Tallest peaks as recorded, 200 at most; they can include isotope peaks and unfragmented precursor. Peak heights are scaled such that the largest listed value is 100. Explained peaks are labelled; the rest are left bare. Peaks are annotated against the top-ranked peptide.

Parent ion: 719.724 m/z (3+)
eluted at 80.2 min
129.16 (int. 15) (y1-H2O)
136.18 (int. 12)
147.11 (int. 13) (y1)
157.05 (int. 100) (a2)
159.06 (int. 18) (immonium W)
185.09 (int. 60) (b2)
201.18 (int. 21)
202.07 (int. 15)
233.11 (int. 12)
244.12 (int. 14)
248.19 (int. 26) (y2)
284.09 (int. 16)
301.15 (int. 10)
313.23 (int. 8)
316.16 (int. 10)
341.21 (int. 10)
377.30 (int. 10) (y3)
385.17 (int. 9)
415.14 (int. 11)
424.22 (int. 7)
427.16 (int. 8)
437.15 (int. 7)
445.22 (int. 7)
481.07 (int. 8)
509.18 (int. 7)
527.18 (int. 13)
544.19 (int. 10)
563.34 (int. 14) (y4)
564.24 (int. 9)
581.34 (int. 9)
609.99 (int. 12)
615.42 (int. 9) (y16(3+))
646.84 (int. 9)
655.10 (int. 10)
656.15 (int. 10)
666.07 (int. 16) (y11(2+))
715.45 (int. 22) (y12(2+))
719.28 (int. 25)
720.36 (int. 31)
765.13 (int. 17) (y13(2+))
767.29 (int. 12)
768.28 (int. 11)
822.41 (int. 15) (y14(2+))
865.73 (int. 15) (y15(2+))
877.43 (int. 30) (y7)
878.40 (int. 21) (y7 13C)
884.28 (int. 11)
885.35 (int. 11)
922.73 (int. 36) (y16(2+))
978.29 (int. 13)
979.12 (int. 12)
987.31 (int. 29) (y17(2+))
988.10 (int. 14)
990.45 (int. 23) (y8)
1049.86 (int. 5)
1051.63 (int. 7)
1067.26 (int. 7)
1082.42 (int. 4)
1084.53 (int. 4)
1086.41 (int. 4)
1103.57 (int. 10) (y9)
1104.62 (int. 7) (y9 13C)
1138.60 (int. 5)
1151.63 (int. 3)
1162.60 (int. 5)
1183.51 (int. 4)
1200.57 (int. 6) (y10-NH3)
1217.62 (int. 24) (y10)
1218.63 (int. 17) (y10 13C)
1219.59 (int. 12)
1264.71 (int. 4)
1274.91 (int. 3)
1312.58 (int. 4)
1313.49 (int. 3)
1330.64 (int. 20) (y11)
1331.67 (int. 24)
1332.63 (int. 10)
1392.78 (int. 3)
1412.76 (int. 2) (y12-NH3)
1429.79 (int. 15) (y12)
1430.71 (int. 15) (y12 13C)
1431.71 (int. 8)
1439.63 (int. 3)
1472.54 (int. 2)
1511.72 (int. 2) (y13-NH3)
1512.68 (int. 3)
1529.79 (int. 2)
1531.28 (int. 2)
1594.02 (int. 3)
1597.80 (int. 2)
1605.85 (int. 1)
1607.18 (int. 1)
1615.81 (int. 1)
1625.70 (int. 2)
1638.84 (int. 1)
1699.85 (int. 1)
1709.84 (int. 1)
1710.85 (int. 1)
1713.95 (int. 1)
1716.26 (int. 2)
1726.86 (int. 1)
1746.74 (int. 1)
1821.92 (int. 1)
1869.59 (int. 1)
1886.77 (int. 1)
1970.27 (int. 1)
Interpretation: ALENSNVVINLIGKEWETK (prob. 99%)
Mods: none
Monoisotopic mass: 2156.1477 Da
Bonds covered: 15 of 18
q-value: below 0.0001
Precursor neutral mass: 2156.150 Da
Residues whose order the peaks leave open: A1-L2, G13-E15

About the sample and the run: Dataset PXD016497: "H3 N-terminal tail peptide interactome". Species sampled: Xenopus laevis. Sample details: material: egg extract; extract: biotinylated H3.3 N-terminal tail peptide pull-down, streptavidin beads. The sample was digested using trypsin. Precursors were fragmented using HCD; instrument: Orbitrap Fusion. Fragment m/z values are accurate only to about 0.5.